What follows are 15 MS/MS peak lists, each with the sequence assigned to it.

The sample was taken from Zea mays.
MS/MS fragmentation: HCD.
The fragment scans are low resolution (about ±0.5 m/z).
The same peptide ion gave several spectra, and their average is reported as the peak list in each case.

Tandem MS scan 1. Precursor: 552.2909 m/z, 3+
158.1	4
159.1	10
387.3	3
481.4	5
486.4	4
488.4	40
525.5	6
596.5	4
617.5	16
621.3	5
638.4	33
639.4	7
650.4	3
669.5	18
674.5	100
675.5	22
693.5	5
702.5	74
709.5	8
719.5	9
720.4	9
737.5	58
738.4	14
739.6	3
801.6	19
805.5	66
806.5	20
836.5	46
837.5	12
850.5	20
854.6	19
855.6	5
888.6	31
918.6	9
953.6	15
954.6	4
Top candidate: SGHNLEVIMGLESIR (0.90)
Cleavages seen: 5 of 14
Stretches of unproven order: S1-E6, L11-R15
Annotated peaks: y(6) at 674.5, y(7) at 805.5, b(7) at 737.5, b(6) at 638.4, y(6) M+1 at 675.5, y(7) M+1 at 806.5, b(8) at 850.5, y(5) at 617.5, b(7) M+1 at 738.4, b(7)-NH3 at 720.4, y(8) at 918.6, b(7)-H2O at 719.5, a(7) at 709.5, b(6) M+1 at 639.4, a(5) at 481.4, y(1)-NH3 at 158.1, y(4)-H2O at 486.4

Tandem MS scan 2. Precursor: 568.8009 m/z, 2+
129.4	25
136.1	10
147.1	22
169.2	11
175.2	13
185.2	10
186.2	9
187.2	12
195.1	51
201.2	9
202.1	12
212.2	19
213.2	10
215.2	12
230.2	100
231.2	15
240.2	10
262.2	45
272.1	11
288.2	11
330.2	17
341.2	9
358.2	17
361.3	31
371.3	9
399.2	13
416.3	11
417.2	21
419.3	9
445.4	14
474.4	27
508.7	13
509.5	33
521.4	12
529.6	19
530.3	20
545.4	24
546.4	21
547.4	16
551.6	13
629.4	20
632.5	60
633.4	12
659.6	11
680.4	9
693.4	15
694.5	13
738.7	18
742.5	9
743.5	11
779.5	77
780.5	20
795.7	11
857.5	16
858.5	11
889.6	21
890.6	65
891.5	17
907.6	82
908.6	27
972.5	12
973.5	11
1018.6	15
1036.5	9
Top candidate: TQQFSALVDK (0.99)
Cleavages seen: 8 of 9
Stretches of unproven order: T1-Q2
Annotated peaks: b(2) at 230.2, y(8) at 907.6, y(7) at 779.5, y(8)-NH3 at 890.6, y(6) at 632.5, y(2) at 262.2, y(9)-H2O^2 at 509.5, y(3) at 361.3, y(8) M+1 at 908.6, y(4) at 474.4, y(5) at 545.4, y(1) at 147.1, y(7) M+1 at 780.5, b(2)-H2O at 212.2, b(3) at 358.2, a(3) at 330.2, y(8)-NH3 M+1 at 891.5, b(8)-H2O at 857.5, y(9)-NH3 at 1018.6, y(6) M+1 at 633.4, a(2) at 202.1, b(9)-H2O at 972.5, b(3)-NH3 at 341.2

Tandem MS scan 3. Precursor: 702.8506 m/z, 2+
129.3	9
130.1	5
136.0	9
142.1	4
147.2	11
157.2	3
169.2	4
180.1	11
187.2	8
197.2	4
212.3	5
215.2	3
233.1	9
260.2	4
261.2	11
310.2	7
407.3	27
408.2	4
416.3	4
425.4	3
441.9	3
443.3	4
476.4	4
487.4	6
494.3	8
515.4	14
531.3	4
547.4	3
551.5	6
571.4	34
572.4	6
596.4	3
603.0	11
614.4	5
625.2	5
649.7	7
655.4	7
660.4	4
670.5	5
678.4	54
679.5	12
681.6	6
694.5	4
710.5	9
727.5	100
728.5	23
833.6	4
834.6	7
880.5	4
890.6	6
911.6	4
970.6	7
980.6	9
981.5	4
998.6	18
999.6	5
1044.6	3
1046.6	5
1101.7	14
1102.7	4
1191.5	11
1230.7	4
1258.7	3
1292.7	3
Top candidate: RGMAVPDPSSPYK (0.99)
Cleavages seen: 8 of 12
Stretches of unproven order: R1-G2, M3-A4, P6-D7, P8-S9
Annotated peaks: b(7) at 727.5, y(6) at 678.4, y(3) at 407.3, b(7) M+1 at 728.5, b(10) at 998.6, b(5) at 515.4, y(6) M+1 at 679.5, y(11) at 1191.5, y(1) at 147.2, Imm-Y at 136.0, b(7)-NH3 at 710.5, b(10)-H2O at 980.6, y(4) at 494.3, y(2) at 310.2, a(10) at 970.6, a(5) at 487.4, y(8) at 890.6, b(10) M+1 at 999.6, b(9) at 911.6, y(4)-H2O at 476.4, b(4) at 416.3, y(3) M+1 at 408.2, b(2)-NH3 at 197.2, y(6)-H2O at 660.4, b(12) at 1258.7, y(11)^2 at 596.4

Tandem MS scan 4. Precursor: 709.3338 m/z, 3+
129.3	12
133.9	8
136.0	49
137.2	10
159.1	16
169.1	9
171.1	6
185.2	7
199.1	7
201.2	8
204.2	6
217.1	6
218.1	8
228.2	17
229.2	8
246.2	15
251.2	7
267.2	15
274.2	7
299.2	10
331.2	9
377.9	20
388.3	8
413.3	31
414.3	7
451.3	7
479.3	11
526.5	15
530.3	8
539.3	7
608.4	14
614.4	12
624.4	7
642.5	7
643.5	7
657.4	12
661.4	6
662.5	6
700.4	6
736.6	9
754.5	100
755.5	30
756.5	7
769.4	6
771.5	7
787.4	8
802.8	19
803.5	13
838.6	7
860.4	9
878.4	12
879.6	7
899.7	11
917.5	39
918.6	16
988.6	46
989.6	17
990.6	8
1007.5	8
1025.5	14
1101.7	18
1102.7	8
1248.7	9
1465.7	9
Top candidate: TGSAAC(+57.02)LGC(+57.02)FLAYPMLHEK (0.99)
Cleavages seen: 12 of 18
Stretches of unproven order: T1-G2, C6-L7, G8-C9, H17-K19
Annotated peaks: y(6) at 754.5, Imm-Y at 136.0, y(8) at 988.6, y(7) at 917.5, y(3) at 413.3, y(6) M+1 at 755.5, y(6)^2 at 377.9, y(9) at 1101.7, b(3)-H2O at 228.2, y(8) M+1 at 989.6, b(2) at 159.1, y(7) M+1 at 918.6, b(3) at 246.2, y(4) at 526.5, b(10) at 1025.5, y(5) at 657.4, b(9) at 878.4, b(4)-H2O at 299.2, y(10) at 1248.7, y(12) at 1465.7, b(7)^2 at 331.2, y(6)-H2O at 736.6, b(9)-H2O at 860.4, b(6)-H2O at 530.3, b(10)-H2O at 1007.5, y(9) M+1 at 1102.7, a(3) at 218.1, b(5) at 388.3, y(3) M+1 at 414.3, b(7)-H2O at 643.5, b(9) M+1 at 879.6, b(8)-H2O at 700.4, b(7) at 661.4

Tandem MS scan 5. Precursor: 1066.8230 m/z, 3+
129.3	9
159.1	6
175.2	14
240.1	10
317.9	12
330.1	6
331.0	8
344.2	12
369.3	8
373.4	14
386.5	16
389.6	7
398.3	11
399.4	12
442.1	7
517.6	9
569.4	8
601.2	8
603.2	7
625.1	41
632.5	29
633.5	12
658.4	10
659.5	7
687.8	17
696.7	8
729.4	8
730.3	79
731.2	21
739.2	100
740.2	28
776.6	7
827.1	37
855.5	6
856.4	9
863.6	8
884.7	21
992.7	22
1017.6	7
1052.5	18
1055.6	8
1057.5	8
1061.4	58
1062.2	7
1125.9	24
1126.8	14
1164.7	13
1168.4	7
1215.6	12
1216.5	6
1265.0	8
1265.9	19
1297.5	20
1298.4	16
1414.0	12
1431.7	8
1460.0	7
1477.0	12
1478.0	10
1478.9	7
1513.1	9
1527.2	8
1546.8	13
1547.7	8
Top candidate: RSPNWIWC(+57.02)DTDDTSTDNRDTLFEVVR (0.90)
Cleavages seen: 8 of 25
Stretches of unproven order: R1-D9, T10-D11, S14-D16, N17-D19, T20-E23
Annotated peaks: y(10)^2 at 625.1, y(14)^2 at 827.1, y(5)-NH3 at 632.5, y(17)^2 at 992.7, y(15)^2 at 884.7, y(1) at 175.2, y(3) at 373.4, b(12) at 1546.8, y(5)-NH3 M+1 at 633.5, b(9) at 1215.6, b(23)^2 at 1414.0, a(1) at 129.3, b(12) M+1 at 1547.7, b(11) at 1431.7, y(7) at 863.6, b(19)^2 at 1168.4, y(13)^2 at 776.6, b(9) M+1 at 1216.5, Imm-W at 159.1

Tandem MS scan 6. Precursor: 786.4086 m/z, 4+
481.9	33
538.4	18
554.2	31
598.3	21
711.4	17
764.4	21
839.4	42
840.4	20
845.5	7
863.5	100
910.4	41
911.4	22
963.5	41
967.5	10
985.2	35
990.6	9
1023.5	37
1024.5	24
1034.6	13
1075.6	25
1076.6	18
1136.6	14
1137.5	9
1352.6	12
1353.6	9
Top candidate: SLTHDPLVVLVNEGSASASEILAGALHDNGR (0.90)
Cleavages seen: 12 of 30
Stretches of unproven order: S1-D5, P6-L7, N12-A18, S19-E20, G24-A25, H27-R31
Annotated peaks: y(18)^2 or b(8) at 863.5, y(8) at 839.4, y(9) at 910.4, y(10) at 1023.5, y(20)^2 at 985.2, b(9)^2 at 481.9, b(5) at 554.2, b(10) at 1075.6, y(10) M+1 at 1024.5, y(9) M+1 at 911.4, y(5) at 598.3, b(7) at 764.4, y(8) M+1 at 840.4, b(10) M+1 at 1076.6, b(10)^2 at 538.4, y(6) at 711.4, y(11) at 1136.6, y(21)^2 at 1034.6, y(13) at 1352.6, y(13) M+1 at 1353.6, y(11) M+1 at 1137.5, b(8)-H2O at 845.5

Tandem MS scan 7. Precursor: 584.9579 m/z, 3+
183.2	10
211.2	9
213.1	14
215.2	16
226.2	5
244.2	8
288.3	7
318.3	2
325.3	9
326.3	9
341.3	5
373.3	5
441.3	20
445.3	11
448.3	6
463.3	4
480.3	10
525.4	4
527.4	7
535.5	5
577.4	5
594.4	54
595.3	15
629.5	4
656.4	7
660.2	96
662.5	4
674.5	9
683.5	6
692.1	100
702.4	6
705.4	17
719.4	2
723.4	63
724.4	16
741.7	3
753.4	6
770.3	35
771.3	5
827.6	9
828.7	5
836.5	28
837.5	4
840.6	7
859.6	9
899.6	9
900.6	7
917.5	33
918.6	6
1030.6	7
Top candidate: SKPDLDGGFLEGGFWK (0.90)
Cleavages seen: 5 of 15
Stretches of unproven order: S1-D6, G7-F9, F14-K16
Annotated peaks: y(6) at 723.4, y(5) at 594.4, b(9) at 917.5, y(7) at 836.5, y(6)-H2O at 705.4, y(6) M+1 at 724.4, y(5) M+1 at 595.3, y(3) at 480.3, b(9)-H2O at 899.6, b(6) at 656.4, b(10) at 1030.6, b(8)-NH3 at 753.4, b(9) M+1 at 918.6, y(5)-NH3 at 577.4, y(7) M+1 at 837.5, y(3)-NH3 at 463.3

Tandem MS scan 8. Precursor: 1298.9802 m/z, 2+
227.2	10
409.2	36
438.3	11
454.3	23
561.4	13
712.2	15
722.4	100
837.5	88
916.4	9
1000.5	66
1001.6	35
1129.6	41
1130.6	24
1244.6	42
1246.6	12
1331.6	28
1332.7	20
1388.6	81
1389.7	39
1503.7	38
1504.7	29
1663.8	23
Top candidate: VNDGIC(+57.02)DC(+57.02)C(+57.02)DGSDEYDSNITC(+57.02)K (0.90)
Cleavages seen: 9 of 21
Stretches of unproven order: V1-C8, S17-K22
Annotated peaks: y(6) at 722.4, y(7) at 837.5, y(12) at 1388.6, y(8) at 1000.5, y(10) at 1244.6, y(9) at 1129.6, y(12) M+1 at 1389.7, y(13) at 1503.7, y(8) M+1 at 1001.6, y(13) M+1 at 1504.7, y(11) at 1331.6, y(9) M+1 at 1130.6, y(14) at 1663.8, y(11) M+1 at 1332.7, b(8)-H2O at 916.4

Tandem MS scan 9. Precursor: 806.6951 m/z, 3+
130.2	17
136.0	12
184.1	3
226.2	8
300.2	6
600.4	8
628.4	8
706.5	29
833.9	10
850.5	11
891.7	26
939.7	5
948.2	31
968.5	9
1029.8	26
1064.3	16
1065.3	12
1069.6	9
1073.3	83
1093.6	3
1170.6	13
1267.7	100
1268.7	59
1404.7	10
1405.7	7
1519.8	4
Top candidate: SWSYIDFDHPTTFDTLAMDR (0.99)
Cleavages seen: 12 of 19
Stretches of unproven order: S1-W2, F13-D14, T15-R20
Annotated peaks: y(11) at 1267.7, y(18)^2 at 1073.3, y(11) M+1 at 1268.7, y(16)^2 at 948.2, y(6) at 706.5, y(15)^2 at 891.7, y(17)^2 at 1029.8, y(18)-H2O^2 at 1064.3, y(10) at 1170.6, Imm-Y at 136.0, y(14)^2 at 833.9, y(12) at 1404.7, y(9) at 1069.6, y(8) at 968.5, y(12) M+1 at 1405.7, y(16)-NH3^2 at 939.7, y(13) at 1519.8

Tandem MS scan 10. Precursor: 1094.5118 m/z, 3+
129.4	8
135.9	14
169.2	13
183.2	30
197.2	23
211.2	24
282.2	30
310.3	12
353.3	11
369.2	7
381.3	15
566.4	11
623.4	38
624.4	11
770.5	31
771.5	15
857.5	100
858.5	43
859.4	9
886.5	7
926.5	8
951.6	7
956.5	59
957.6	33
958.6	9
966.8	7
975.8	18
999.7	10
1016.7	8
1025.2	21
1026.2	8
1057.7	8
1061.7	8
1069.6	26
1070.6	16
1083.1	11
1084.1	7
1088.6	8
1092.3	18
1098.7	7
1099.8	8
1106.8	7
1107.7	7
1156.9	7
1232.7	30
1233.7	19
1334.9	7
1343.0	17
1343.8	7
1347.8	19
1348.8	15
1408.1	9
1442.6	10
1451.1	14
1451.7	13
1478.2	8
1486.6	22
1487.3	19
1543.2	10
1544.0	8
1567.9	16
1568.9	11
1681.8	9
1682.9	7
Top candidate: VPLASEGMTLVHSNYN(+0.98)GYDYLVSFGGYNGR (0.85); VPLASEGMTLVHSN(+0.98)YNGYDYLVSFGGYNGR (0.15)
The doubt is over which residue is modified.
Cleavages seen: 17 of 29
Stretches of unproven order: G7-L10, H12-N16, G17-Y18, G26-R30
Annotated peaks, taking the likeliest candidate: y(8) at 857.5, y(9) at 956.5, y(8) M+1 at 858.5, y(6) at 623.4, y(9) M+1 at 957.6, y(7) at 770.5, y(11) at 1232.7, y(10) at 1069.6, b(2) at 197.2, y(27)^2 at 1486.6, y(12) at 1347.8, y(11) M+1 at 1233.7, y(24)^2 at 1343.0, y(14) at 1567.9, y(10) M+1 at 1070.6, y(12) M+1 at 1348.8, y(7) M+1 at 771.5, b(4) at 381.3, y(26)^2 at 1451.1, a(2) at 169.2, b(3) at 310.3, y(6) M+1 at 624.4, y(14) M+1 at 1568.9, a(4) at 353.3, y(5) at 566.4, b(10) at 999.7, y(28)^2 at 1543.2, y(25)^2 at 1408.1, parent-H2O^3 at 1088.6, b(19)-H2O^2 at 1016.7, y(29)^3 at 1061.7, b(11) at 1098.7

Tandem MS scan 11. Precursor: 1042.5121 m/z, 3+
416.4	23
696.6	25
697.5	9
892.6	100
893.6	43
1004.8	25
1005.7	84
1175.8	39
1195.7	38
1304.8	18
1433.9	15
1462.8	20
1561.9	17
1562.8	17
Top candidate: VAPNMPQHQAC(+57.02)LDVMEEGILYGGQAGVLK (0.90)
Cleavages seen: 8 of 28
Stretches of unproven order: V1-D13, M15-E16, Y21-A25, G26-K29
Annotated peaks: y(9) at 892.6, y(10) at 1005.7, y(9) M+1 at 893.6, y(12) at 1175.8, b(18)^2 at 1004.8, y(4) at 416.4, b(13) at 1462.8, y(13) at 1304.8, b(14) M+1 at 1562.8, b(14) at 1561.9, y(14) or b(27)^2 at 1433.9

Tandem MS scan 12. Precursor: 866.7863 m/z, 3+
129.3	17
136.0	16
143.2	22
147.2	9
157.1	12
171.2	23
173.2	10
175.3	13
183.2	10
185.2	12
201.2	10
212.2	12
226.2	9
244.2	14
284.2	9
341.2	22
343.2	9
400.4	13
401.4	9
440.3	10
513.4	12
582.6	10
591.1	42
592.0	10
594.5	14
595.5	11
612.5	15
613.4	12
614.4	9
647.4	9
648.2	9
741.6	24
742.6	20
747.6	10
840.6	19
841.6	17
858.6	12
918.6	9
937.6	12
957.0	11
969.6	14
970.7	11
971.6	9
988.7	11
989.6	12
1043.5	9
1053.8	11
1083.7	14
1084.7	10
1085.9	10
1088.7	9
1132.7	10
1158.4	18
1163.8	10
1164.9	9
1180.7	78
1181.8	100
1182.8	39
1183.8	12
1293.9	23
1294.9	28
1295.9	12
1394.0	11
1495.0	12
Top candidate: VALGSSGNGDM(+15.99)VTVLPN(+0.98)EVEVIRPK (0.95)
Cleavages seen: 18 of 24
Stretches of unproven order: V1-A2, S5-N8, G9-D10, M11-V12
Annotated peaks: y(10) at 1181.8, y(10) M+1 at 1182.8, y(11) at 1294.9, y(6) at 741.6, b(2) at 171.2, a(2) at 143.2, b(4) at 341.2, y(7) at 840.6, y(22)^2 at 1158.4, y(5) at 612.5, y(8) at 969.6, y(2) at 244.2, y(5)-H2O or b(13)-H2O^2 at 594.5, y(3) at 400.4, y(13) at 1495.0, y(11) M+1 at 1295.9, b(10) at 858.6, y(4) at 513.4, y(12) at 1394.0, y(17)^2 at 957.0, y(8) M+1 at 970.7, y(9) at 1084.7, b(21)^2 at 1043.5, b(3) at 284.2, y(2)-H2O at 226.2, y(1) at 147.2

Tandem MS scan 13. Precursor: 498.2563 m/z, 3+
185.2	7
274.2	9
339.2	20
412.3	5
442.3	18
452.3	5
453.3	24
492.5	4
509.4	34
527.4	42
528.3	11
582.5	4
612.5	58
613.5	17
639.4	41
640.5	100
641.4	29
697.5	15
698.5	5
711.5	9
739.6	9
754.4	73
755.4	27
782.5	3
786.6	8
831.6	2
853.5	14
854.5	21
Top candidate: SRPVSLVDWDYR (0.90)
Cleavages seen: 4 of 11
Stretches of unproven order: S1-L6, D10-R12
Annotated peaks: b(6) at 640.5, y(5) at 754.4, b(5) or y(8)^2 at 527.4, y(4) at 639.4, b(5)-H2O at 509.4, b(6) M+1 at 641.4, y(5) M+1 at 755.4, y(3) at 453.3, b(8) at 854.5, y(6) at 853.5, b(7) at 739.6, a(7) at 711.5, a(4) at 412.3, parent-H2O^3 at 492.5

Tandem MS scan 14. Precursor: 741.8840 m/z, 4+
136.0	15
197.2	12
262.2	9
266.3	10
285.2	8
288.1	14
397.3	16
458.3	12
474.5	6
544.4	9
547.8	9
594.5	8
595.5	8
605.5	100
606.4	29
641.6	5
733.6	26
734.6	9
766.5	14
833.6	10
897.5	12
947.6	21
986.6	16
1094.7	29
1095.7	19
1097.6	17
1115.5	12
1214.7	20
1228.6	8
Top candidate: SPVIFIGTGEHIDEFEVFDVKPFVSR (0.90)
Cleavages seen: 7 of 25
Stretches of unproven order: S1-I4, I6-V17, D19-V20, P22-V24, S25-R26
Annotated peaks: y(5) at 605.5, y(5) M+1 at 606.4, y(9) at 1094.7, y(6) at 733.6, y(8) at 947.6, y(9) M+1 at 1095.7, b(4) at 397.3, b(3)-H2O at 266.3, b(5) at 544.4, y(6) M+1 at 734.6, y(2) at 262.2, y(8)^2 at 474.5

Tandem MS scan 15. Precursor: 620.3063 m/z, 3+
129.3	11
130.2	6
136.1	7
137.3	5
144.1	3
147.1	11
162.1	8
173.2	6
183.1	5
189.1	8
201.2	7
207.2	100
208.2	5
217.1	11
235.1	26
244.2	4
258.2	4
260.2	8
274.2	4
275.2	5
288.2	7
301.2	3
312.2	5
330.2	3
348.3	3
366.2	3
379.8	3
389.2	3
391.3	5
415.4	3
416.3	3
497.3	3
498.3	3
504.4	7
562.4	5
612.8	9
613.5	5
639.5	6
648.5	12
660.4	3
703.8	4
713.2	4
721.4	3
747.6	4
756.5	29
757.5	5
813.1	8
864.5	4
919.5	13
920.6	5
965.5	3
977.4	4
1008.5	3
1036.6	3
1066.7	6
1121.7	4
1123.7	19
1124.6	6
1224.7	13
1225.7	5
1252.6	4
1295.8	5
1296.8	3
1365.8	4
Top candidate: SFLSEATGFYHDLMLK (0.99)
Cleavages seen: 12 of 15
Stretches of unproven order: S1-F2, S4-E5, H11-D12
Annotated peaks: a(2) at 207.2, y(6) at 756.5, b(2) at 235.1, y(9) at 1123.7, y(7) at 919.5, y(10) at 1224.7, y(11)^2 at 648.5, b(2)-H2O at 217.1, y(1)-H2O at 129.3, y(1) at 147.1, y(10)^2 at 612.8, y(2) at 260.2, y(14)^2 at 813.1, Imm-Y at 136.1, y(4) at 504.4, y(8) at 1066.7, y(9) M+1 at 1124.6, y(9)^2 at 562.4, y(11) at 1295.8, y(3) at 391.3, y(6) M+1 at 757.5, y(7) M+1 at 920.6, y(10) M+1 at 1225.7, b(3) at 348.3, y(11) M+1 at 1296.8